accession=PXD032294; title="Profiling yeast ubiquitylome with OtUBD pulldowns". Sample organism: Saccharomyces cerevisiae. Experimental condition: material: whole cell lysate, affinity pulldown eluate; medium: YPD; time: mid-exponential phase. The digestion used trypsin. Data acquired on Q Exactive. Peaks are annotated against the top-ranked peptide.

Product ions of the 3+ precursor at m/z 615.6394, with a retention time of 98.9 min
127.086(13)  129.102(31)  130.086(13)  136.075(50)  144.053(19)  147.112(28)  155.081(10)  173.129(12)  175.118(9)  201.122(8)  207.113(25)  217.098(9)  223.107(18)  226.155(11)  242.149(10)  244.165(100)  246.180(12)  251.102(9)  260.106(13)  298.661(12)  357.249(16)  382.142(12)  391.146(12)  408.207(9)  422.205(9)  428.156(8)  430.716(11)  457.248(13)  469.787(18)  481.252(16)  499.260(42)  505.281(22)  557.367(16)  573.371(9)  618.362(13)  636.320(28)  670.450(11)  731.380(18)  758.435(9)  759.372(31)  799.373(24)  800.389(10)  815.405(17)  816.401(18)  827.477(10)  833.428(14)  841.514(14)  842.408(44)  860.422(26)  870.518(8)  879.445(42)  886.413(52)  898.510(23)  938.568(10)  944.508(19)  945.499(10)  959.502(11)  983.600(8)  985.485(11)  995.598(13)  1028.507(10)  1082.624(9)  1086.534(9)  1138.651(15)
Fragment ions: 129.102 y1-H2O; 130.086 y1-NH3; 136.075 imm Y; 147.112 y1; 173.129 TV-CO internal; 201.122 TV internal; 223.107 SY-CO internal; 246.180 y2; 251.102 SY internal; 260.106 MQ internal; 298.661 b6++; 382.142 SYM internal; 391.146 MMQ internal; 422.205 b8-NH3++; 430.716 b8++; 481.252 b5-H2O; 499.260 b5; 505.281 y4; 636.320 y5; 731.380 a7; 759.372 b7; 799.373 y6; 800.389 y14-H2O++; 842.408 b8-H2O; 860.422 b8; 886.413 y7; 959.502 b9; 985.485 y8; 1028.507 b10-H2O; 1086.534 y9
Putative peptide: ARPSSPYTVSYMMQVK
Match probability: 0.99
PTMs: none
Calculated monoisotopic mass: 1843.8961 Da
Source protein: Pleiotropic ABC efflux transporter of multiple drugs (PDR5, P33302)
Position in protein: 491-506
Species: Saccharomyces cerevisiae
Order not fixed by the main ion series: A1-S5, M13-Q14